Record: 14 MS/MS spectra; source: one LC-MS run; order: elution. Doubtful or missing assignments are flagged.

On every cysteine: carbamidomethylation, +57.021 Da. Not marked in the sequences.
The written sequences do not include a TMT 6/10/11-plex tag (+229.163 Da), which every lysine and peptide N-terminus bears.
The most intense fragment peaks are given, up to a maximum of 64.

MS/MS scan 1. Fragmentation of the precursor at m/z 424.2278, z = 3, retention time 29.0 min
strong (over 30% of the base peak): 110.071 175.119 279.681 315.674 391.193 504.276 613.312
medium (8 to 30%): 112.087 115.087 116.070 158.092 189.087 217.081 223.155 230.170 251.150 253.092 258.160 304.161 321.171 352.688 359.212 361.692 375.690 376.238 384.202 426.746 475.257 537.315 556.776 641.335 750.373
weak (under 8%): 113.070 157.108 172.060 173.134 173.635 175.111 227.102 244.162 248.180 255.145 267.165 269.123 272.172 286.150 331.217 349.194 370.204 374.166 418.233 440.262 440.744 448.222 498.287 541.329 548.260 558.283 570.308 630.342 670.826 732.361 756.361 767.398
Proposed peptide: ERDHISER
Match confidence: 0.99
Marked peaks: 110.071 imm H | 175.119 y1 | 391.193 y3 | 613.312 b3-17 | 504.276 y4 | 315.674 b3^2+ | 641.335 y5 | 112.087 imm R-17 | 384.202 b4^2+ | 230.170 intact tag | 158.092 y1-17 | 223.155 HI-28 internal | 258.160 b2^2+ | 251.150 HI internal | 375.690 b4-17^2+ | 359.212 b1 | 253.092 DH internal | 189.087 SE-28 internal | 750.373 b4-17 | 321.171 y5^2+ | 475.257 b6-18^2+ | 217.081 SE internal | 304.161 y2 | 374.166 y3-17 | 448.222 y7-17^2+ | 498.287 b2-17 | 331.217 a1 | 767.398 b4 | 630.342 b3 | 440.744 b5^2+ | 157.108 y1-18 | 286.150 y2-18 | 756.361 y6

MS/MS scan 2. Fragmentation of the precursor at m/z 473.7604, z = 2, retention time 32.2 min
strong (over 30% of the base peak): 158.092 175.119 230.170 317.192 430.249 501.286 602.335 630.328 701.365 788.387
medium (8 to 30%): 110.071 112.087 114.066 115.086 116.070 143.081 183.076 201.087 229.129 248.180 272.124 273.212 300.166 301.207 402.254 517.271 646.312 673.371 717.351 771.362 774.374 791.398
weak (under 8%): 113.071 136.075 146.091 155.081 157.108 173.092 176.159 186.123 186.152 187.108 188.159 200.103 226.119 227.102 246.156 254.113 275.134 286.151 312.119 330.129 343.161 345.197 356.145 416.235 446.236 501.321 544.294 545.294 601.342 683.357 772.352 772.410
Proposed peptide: AEAEAAR
Match confidence: 0.99
Marked peaks: 175.119 y1 | 630.328 b4 | 230.170 intact tag | 501.286 b3 | 158.092 y1-17 | 701.365 b5 | 430.249 b2 | 602.335 a4 | 317.192 y3 | 517.271 y5 | 229.129 y2-17 | 112.087 imm R-17 | 201.087 EA internal | 301.207 b1 | 115.086 AA-28 internal | 273.212 a1 | 673.371 a5 | 272.124 AEA internal | 300.166 y3-17 | 402.254 a2 | 646.312 y6 | 143.081 AA internal | 183.076 EA-18 internal | 246.156 y2 | 772.410 b6 | 173.092 EA-28 internal | 312.119 EAE-18 internal | 330.129 EAE internal | 343.161 AEAA internal | 683.357 b5-18 | 254.113 AEA-18 internal | 446.236 y4 | 157.108 y1-18

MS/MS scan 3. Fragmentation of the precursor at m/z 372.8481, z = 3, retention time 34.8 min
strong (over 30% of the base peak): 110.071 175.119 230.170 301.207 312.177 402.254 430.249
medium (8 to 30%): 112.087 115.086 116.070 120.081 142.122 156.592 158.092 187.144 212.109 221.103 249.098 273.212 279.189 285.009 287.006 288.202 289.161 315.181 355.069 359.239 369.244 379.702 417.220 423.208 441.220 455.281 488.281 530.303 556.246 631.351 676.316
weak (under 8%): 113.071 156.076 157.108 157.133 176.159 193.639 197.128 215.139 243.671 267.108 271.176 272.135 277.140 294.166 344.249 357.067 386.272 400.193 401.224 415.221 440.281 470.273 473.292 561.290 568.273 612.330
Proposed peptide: AEMDEHR
Match confidence: 0.99
Marked peaks: 175.119 y1 | 110.071 imm H | 430.249 b2 | 301.207 b1 | 230.170 intact tag | 312.177 y2 | 402.254 a2 | 273.212 a1 | 158.092 y1-17 | 156.592 y2^2+ | 112.087 imm R-17 | 556.246 y4 | 249.098 EH-18 internal | 676.316 b4 | 441.220 y3 | 212.109 y3-18^2+ | 423.208 y3-18 | 294.166 y2-18 | 157.108 y1-18 | 267.108 EH internal | 561.290 b3

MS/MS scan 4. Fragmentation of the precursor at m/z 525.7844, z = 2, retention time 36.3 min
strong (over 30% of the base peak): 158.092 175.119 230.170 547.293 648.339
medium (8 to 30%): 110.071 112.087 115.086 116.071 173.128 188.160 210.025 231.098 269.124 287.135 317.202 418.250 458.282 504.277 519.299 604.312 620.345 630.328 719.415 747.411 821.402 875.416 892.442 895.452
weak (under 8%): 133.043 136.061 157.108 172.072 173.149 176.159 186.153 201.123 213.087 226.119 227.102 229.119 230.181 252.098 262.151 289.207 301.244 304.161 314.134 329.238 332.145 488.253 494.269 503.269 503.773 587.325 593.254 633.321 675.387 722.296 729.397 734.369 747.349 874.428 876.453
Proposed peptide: STETVER
Match confidence: 0.99
Marked peaks: 175.119 y1 | 648.339 b4 | 230.170 intact tag | 547.293 b3 | 158.092 y1-17 | 630.328 b4-18 | 112.087 imm R-17 | 747.411 b5 | 504.277 y4 | 418.250 b2 | 620.345 a4 | 287.135 y2-17 | 519.299 a3 | 317.202 b1 | 719.415 a5 | 231.098 TE internal | 173.128 TV-28 internal | 213.087 TE-18 internal | 229.119 VE internal | 729.397 b5-18 | 633.321 y5 | 289.207 a1 | 157.108 y1-18 | 734.369 y6 | 304.161 y2 | 201.123 TV internal | 332.145 TET internal | 876.453 b6 | 314.134 TET-18 internal

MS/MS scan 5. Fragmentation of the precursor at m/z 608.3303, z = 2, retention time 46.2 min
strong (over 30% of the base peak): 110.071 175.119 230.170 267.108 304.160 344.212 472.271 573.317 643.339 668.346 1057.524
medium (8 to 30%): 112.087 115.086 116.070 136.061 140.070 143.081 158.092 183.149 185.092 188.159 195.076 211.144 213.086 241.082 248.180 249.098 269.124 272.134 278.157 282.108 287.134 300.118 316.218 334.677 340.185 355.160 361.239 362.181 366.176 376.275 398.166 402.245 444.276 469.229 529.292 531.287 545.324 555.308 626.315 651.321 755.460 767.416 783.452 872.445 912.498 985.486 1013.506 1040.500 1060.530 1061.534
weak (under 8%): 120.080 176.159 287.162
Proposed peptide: NQTPIEER
Match confidence: 0.99
Marked peaks: 175.119 y1 | 230.170 intact tag | 304.160 y2 | 573.317 b3 | 472.271 b2 | 344.212 b1 | 643.339 y5 | 158.092 y1-17 | 112.087 imm R-17 | 545.324 a3 | 783.452 b5 | 340.185 PIE internal | 444.276 a2 | 555.308 b3-18 | 912.498 b6 | 287.134 y2-17 | 316.218 a1 | 469.229 PIEE internal | 626.315 y5-17 | 755.460 a5 | 872.445 y7

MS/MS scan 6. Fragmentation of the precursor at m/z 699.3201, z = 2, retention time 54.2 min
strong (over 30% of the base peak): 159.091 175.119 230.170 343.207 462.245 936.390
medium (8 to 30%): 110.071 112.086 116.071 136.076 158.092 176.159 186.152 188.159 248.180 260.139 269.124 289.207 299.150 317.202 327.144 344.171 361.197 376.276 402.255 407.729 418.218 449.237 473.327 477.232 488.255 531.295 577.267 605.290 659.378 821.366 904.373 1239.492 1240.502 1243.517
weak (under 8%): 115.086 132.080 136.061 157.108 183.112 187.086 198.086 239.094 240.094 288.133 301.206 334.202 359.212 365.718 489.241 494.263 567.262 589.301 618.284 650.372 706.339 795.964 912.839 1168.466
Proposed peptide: SCQTDDTWR
Match confidence: 0.99
Marked peaks: 175.119 y1 | 230.170 intact tag | 462.245 y3 | 159.091 imm W | 936.390 b6 | 577.267 y4 | 158.092 y1-17 | 477.232 b2 | 821.366 b5 | 344.171 y2-17 | 317.202 b1 | 605.290 b3 | 260.139 TW-28 internal | 112.086 imm R-17 | 361.197 y2 | 289.207 a1 | 449.237 a2 | 904.373 y7-17 | 706.339 b4 | 288.133 TW internal | 157.108 y1-18

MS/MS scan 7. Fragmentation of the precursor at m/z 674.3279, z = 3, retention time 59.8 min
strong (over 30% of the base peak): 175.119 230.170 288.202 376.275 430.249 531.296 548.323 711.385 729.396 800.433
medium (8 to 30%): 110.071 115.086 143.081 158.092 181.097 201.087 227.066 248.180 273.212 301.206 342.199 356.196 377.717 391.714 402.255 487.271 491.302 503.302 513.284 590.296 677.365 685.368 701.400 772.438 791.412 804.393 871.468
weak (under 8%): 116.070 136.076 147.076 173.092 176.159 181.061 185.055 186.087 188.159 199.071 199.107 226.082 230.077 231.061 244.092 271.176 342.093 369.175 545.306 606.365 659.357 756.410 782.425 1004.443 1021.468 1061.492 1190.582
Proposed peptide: AETPTAAEDDNEGDK
Match confidence: 0.99
Marked peaks: 230.170 intact tag | 531.296 b3 | 376.275 y1 | 548.323 y3 | 711.385 b5-18 | 430.249 b2 | 729.396 b5 | 800.433 b6 | 677.365 y4 | 503.302 a3 | 301.206 b1 | 871.468 b7 | 181.097 TP-18 internal | 701.400 a5 | 491.302 y2 | 772.438 a6 | 402.255 a2 | 513.284 b3-18 | 115.086 AA-28 internal | 791.412 y5 | 201.087 AE internal | 273.212 a1 | 143.081 AA internal | 173.092 TA internal | 782.425 b6-18 | 226.082 NE-18 internal | 659.357 y4-18 | 199.107 TP internal | 231.061 DD internal | 230.077 DN internal | 244.092 NE internal | 1004.443 y7-17 | 1021.468 y7

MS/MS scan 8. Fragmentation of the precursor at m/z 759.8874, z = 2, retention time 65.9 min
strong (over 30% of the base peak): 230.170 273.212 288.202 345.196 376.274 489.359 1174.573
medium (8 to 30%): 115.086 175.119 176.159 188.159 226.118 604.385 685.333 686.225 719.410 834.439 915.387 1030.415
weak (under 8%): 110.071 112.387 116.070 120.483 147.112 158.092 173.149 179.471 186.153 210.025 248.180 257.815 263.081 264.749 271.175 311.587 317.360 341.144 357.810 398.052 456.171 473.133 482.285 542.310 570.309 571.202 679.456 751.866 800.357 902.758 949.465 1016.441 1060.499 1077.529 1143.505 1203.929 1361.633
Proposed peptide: DPQDDDDLK
Match confidence: 0.99
Marked peaks: 230.170 intact tag | 345.196 b1 | 489.359 y2 | 376.274 y1 | 1174.573 y8 | 1030.415 b7 | 604.385 y3 | 685.333 b4 | 719.410 y4 | 686.225 PQDDDD internal | 915.387 b6 | 834.439 y5 | 226.118 PQ internal | 800.357 b5 | 570.309 b3 | 949.465 y6 | 341.144 PQD internal | 456.171 PQDD internal | 571.202 PQDDD internal | 1060.499 y7-17 | 1077.529 y7 | 1143.505 b8 | 542.310 a3

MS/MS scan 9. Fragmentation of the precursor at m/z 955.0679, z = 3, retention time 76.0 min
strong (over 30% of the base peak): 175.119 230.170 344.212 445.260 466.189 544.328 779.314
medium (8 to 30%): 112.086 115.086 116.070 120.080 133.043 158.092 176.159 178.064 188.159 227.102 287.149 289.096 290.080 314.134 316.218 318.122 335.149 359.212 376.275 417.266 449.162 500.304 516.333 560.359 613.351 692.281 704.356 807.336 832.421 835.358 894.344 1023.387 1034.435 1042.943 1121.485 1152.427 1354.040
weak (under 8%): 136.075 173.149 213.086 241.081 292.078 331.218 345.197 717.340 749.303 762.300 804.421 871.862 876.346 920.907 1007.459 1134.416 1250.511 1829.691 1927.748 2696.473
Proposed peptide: NTVCQCEEGTFREEDSPEMCR
Match confidence: 0.99
Marked peaks: 779.314 y6 | 230.170 intact tag | 544.328 b3 | 175.119 y1 | 445.260 b2 | 344.212 b1 | 466.189 y3 | 1042.943 b15^2+ | 133.043 imm C(cam) | 692.281 y5 | 704.356 b4 | 318.122 y2-17 | 120.080 imm F | 227.102 PE internal | 158.092 y1-17 | 112.086 imm R-17 | 1152.427 y9 | 316.218 a1 | 289.096 CQ internal | 894.344 y7 | 1121.485 b7 | 335.149 y2 | 417.266 a2 | 314.134 SPE internal | 1023.387 y8 | 1034.435 b15-17^2+ | 832.421 b5 | 516.333 a3 | 807.336 y13^2+ | 449.162 y3-17 | 290.080 CE internal | 804.421 a5 | 292.078 MC internal | 1134.416 y9-18 | 920.907 b13^2+ | 871.862 y14^2+

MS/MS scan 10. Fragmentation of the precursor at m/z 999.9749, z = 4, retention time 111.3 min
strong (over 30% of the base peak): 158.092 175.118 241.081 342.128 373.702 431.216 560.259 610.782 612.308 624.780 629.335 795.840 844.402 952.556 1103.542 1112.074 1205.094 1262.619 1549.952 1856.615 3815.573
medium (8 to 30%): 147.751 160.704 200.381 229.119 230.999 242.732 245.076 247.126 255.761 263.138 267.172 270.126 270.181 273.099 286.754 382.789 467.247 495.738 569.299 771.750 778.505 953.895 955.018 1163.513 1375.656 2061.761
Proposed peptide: SRTGDDEEEPEDADENAEEELLRGEPLLPAGTQR
Match confidence: 0.60
Marked peaks: 175.118 y1 | 560.259 b8^2+ | 624.780 b9^2+ | 431.216 b6^2+ | 373.702 b5^2+ | 629.335 y6 | 952.556 y9 | 612.308 y6-17 | 342.128 PED internal | 158.092 y1-17 | 844.402 b6-17 | 495.738 b7^2+

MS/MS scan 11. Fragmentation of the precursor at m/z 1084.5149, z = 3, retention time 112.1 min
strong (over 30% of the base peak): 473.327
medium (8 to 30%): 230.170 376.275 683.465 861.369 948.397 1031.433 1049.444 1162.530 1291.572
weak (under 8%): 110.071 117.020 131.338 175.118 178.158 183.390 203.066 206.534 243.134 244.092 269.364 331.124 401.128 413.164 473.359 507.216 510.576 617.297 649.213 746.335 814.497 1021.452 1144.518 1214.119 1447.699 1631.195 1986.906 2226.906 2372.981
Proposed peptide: EEEEDSTIEASDQVSDDTVEMPLPK
Match confidence: 0.90
Marked peaks: 473.327 y2 | 1031.433 b7-18 | 683.465 y4 | 1049.444 b7 | 861.369 b5 | 1291.572 b9 | 376.275 y1 | 1162.530 b8 | 230.170 intact tag | 948.397 b6 | 244.092 DQ internal | 1144.518 b8-18 | 243.134 IE internal | 814.497 y5 | 1021.452 a7 | 746.335 b4 | 331.124 SDQ internal | 617.297 b3 | 203.066 DS internal

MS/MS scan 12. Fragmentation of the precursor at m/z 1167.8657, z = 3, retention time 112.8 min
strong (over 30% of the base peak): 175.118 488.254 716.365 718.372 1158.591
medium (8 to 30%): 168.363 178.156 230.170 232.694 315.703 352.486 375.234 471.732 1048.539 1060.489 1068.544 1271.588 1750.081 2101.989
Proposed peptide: EEVEPEEAEEGISEQPCPADTEVVEDSLR
Match confidence: 0.90
Marked peaks: 716.365 b4 | 488.254 b2 | 718.372 y6 | 175.118 y1 | 375.234 y3 | 230.170 intact tag | 1271.588 b9

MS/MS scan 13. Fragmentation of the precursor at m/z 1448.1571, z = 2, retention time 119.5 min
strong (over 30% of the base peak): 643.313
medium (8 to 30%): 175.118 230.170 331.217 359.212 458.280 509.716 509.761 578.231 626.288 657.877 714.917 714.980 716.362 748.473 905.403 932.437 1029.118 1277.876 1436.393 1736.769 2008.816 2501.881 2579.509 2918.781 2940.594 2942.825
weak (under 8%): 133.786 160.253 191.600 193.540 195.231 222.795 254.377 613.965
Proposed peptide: EVEETDEMDQVELVDFDPNQER
Match confidence: 0.90
Marked peaks: 643.313 y5 | 230.170 intact tag | 175.118 y1 | 331.217 a1 | 359.212 b1 | 932.437 b6 | 458.280 b2 | 905.403 y7 | 716.362 b4 | 626.288 y5-17

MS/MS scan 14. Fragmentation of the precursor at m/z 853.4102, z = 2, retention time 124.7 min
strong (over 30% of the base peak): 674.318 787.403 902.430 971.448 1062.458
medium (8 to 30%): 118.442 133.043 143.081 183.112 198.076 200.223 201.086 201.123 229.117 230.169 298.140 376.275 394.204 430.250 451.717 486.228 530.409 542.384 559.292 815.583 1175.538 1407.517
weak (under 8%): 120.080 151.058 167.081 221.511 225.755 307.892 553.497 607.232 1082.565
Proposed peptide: EAEDLDCLAAEVAA
Match confidence: 0.99
Marked peaks: 674.318 b4 | 902.430 b6 | 1062.458 b7 | 787.403 b5 | 133.043 imm C(cam) | 201.086 AE internal | 230.169 intact tag | 1175.538 b8 | 559.292 b3 | 229.117 DL internal | 201.123 DL-28 internal | 430.250 b2 | 143.081 y2-18

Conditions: The sample was prepared from Homo sapiens. The study asks how pancreatic cancer cells adapt to pharmacologic inhibition of the amino acid transporter LAT1. MIA PaCa-2 cells were treated with the LAT1 inhibitor JPH203, and a second experiment combined it with the AKT inhibitor MK-2206. Each experiment is one TMT-multiplexed set: the phosphoproteomics set was enriched by IMAC and run as several fractions, and the combination set was run as two runs. Sample details: strain: MIA PaCa-2; material: cells. enzyme=trypsin. Mass spectrometer used: Q Exactive.